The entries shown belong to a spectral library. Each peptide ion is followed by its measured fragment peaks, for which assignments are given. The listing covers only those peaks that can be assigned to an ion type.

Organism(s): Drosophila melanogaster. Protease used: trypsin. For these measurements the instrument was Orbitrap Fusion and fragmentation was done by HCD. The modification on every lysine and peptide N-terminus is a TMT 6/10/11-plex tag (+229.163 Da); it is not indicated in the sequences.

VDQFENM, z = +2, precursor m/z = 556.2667
[120.081 425] = immonium F, [150.058 122] = y1, [216.097 10] = int. DQ-CO, [230.170 140] = cleaved tag, [244.092 35] = int. DQ,
[246.090 14] = y2-H2O, [247.074 119] = y2-NH3, [249.123 24] = int. FE-CO, [264.099 97] = y2, [277.118 36] = int. FE,
[301.243 75] = a1, [329.238 134] = b1, [444.264 615] = b2, [544.328 176] = a3, [554.311 12] = b3-H2O,
[572.323 999] = b3, [691.396 264] = a4, [702.364 38] = b4-NH3, [719.391 392] = b4, [820.439 130] = a5,
[848.434 228] = b5, [934.482 18] = a6, [945.450 18] = b6-NH3, [962.477 51] = b6
P(correct): 95%

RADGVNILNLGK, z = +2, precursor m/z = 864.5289
[230.170 999] = cleaved tag, [271.140 25] = int. GVN, [376.275 290] = y1, [386.271 143] = b1, [421.737 34] = b6 2+,
[429.313 33] = a2, [433.296 362] = y2, [457.309 56] = b2, [478.279 39] = b7 2+, [546.381 180] = y3,
[555.308 219] = b3-NH3, [572.334 935] = b3, [591.842 67] = b9 2+, [612.330 51] = b4-NH3, [629.355 38] = b4,
[643.396 43] = y4-NH3, [660.423 257] = y4, [700.428 37] = a5, [711.398 75] = b5-NH3, [728.425 48] = b5,
[773.507 151] = y5, [825.440 177] = b6-NH3, [842.468 105] = b6, [855.523 153] = p-H2O 2+, [856.017 833] = p-NH3 2+,
[886.591 69] = y6, [927.556 117] = a7, [938.525 109] = b7-NH3, [955.548 49] = b7, [983.607 27] = y7-NH3,
[1000.634 82] = y7, [1040.641 61] = a8, [1051.608 79] = b8-NH3, [1068.635 67] = b8, [1139.693 33] = y9-NH3,
[1154.684 31] = a9, [1156.723 341] = y9, [1165.650 76] = b9-NH3, [1182.676 103] = b9, [1267.767 106] = a10,
[1271.749 28] = y10, [1278.737 26] = b10-NH3, [1295.755 37] = b10, [1342.785 57] = y11, [1352.782 69] = b11
P(correct): 99%

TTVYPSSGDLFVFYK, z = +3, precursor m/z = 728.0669
[120.081 297] = immonium F, [136.076 87] = immonium Y, [157.097 17] = int. PS-CO, [167.081 27] = int. PS-H2O, [185.092 42] = int. PS,
[201.123 23] = int. TV, [219.149 85] = int. FV-CO, [230.170 352] = cleaved tag, [233.165 24] = int. LF-CO, [247.144 34] = int. FV,
[260.087 54] = int. SGD, [261.159 15] = int. LF, [331.217 42] = b1, [347.119 18] = int. SSGD, [359.248 16] = y1-NH3,
[376.275 610] = y1, [414.255 15] = b2-H2O, [432.265 126] = b2, [444.172 319] = int. PSSGD, [503.338 79] = a3,
[513.323 35] = b3-H2O, [531.333 458] = b3, [539.338 547] = y2, [557.256 73] = int. PSSGDL, [666.401 98] = a4,
[686.407 666] = y3, [694.396 999] = b4, [785.475 273] = y4, [860.471 37] = b6-H2O, [878.481 75] = b6,
[932.544 87] = y5, [947.504 16] = b7-H2O, [965.514 26] = b7, [1022.526 14] = b8, [1119.549 17] = b9-H2O,
[1137.561 459] = b9, [1250.645 95] = b10, [1397.715 17] = b11, [1398.716 26] = b11 iso1
P(correct): 99%

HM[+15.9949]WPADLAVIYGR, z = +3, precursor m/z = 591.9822
[136.076 200] = immonium Y, [141.102 112] = int. PA-CO, [158.092 127] = y1-NH3, [159.092 563] = immonium W, [169.097 108] = int. PA,
[171.113 79] = int. AV, [175.119 371] = y1, [201.123 103] = int. DL-CO, [215.113 116] = y2-NH3, [229.118 83] = int. DL,
[230.170 896] = cleaved tag, [232.140 122] = y2, [257.635 268] = b2 2+, [284.124 724] = int. PAD, [284.196 95] = int. LAV,
[300.155 149] = int. ADL, [339.233 200] = a1, [350.675 342] = b3 2+, [367.228 762] = b1, [378.176 291] = y3-NH3,
[395.203 446] = y3, [397.208 75] = int. PADL, [399.201 184] = b4 2+, [399.223 77] = int. DLAV, [434.719 90] = b5 2+,
[450.265 369] = b2-CH4SO, [468.244 91] = int. PADLA, [470.203 68] = int. WPAD, [491.260 64] = y4-NH3, [492.233 720] = b6 2+,
[508.287 615] = y4, [514.264 999] = b2, [567.309 234] = int. PADLAV, [607.355 804] = y5, [636.346 250] = b3-CH4SO,
[672.348 252] = a3, [678.392 830] = y6, [700.342 713] = b3, [791.476 549] = y7, [906.503 545] = y8,
[919.461 174] = b6-CH4SO, [977.540 358] = y9, [983.460 204] = b6, [1074.592 367] = y10
P(correct): 99%